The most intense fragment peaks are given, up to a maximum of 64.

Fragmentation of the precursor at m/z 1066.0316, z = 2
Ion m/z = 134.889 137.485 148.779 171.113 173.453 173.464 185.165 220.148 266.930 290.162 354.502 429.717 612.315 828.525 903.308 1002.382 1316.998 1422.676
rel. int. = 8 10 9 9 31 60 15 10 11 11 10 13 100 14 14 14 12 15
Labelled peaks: 612.315 y5 | 171.113 b2 +VA
Best candidate: VAVEAFQIC(+58.01)C(+58.01)LLLPPENR (prob. 60%)

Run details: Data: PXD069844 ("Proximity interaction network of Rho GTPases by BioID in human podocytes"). The sample was obtained from Homo sapiens. Sample details: material: immortalized podocytes, streptavidin pulldown; treatment: BioID bait Cdc42; genotype: wild type. The protease used was trypsin. The experiment used Orbitrap Fusion as its mass spectrometer.